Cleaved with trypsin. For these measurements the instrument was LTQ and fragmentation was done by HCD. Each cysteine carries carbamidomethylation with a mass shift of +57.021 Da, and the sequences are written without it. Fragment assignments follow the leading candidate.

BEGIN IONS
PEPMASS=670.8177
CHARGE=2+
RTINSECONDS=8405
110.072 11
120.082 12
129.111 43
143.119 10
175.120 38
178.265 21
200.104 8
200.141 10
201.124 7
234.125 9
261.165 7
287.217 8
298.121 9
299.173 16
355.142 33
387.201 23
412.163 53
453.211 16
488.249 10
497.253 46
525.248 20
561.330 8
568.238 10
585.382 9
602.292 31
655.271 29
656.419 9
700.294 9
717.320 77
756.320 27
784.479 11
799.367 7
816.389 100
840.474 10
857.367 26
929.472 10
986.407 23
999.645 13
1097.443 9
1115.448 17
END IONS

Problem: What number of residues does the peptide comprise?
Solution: Its length is 12 residues.

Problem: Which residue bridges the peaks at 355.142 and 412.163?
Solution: That is a gap of 57.021, so it matches glycine (G) (residue mass 57.021).

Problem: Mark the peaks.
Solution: {"175.120": "y_1", "298.121": "b_2", "355.142": "b_3", "387.201": "y_3", "412.163": "b_4", "488.249": "y_4", "497.253": "a_5", "525.248": "b_5", "602.292": "y_5", "700.294": "y_6-NH3", "717.320": "y_6", "799.367": "y_7-NH3", "816.389": "y_7", "929.472": "y_8"}

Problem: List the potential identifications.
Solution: (pyro)-QWGGIVDNTPDR
Probability: 99%

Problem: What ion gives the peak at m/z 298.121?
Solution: The ion b_2 accounts for m/z 298.121: the first 2 residues (QW), charge 1+.

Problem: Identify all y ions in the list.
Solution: y1, y3, y4, y5, y6, y7 and y8.